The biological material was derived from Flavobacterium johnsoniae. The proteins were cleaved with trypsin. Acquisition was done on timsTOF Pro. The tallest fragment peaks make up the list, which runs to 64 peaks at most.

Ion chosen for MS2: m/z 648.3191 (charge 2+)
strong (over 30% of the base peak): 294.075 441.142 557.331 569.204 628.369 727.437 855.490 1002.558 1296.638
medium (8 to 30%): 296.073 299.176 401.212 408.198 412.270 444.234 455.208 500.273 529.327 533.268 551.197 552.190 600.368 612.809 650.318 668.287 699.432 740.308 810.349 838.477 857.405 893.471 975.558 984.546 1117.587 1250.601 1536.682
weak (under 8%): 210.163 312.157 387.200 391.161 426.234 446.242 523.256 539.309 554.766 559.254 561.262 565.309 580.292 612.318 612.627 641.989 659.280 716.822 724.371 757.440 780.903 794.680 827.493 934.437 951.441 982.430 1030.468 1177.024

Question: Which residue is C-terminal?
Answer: That is cysteine (C).

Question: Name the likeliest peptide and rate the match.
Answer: {"KVSEIAVQFDC(cam)": "very strong"}

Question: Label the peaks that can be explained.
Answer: b2-H2O = 210.163, y2 = 294.075, int. QFD = 391.161, b4-H2O = 426.234, y3 = 441.142, int. AVQF = 446.242, b5-H2O = 539.309, y4-H2O = 551.197, b5 = 557.331, y4 = 569.204, a6 = 600.368, b6 = 628.369, b7 = 727.437, a8 = 827.493, b8-NH3 = 838.477, b8 = 855.490, b9-H2O = 984.546, b9 = 1002.558, b10 = 1117.587

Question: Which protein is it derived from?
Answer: Lipoprotein (SAMN05444388_102637, A0A1M5JPG0), residues 259 to 269; the same sequence is also encoded elsewhere (other genes: 1).

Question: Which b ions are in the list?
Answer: b5, b6, b7, b8, b9 and b10.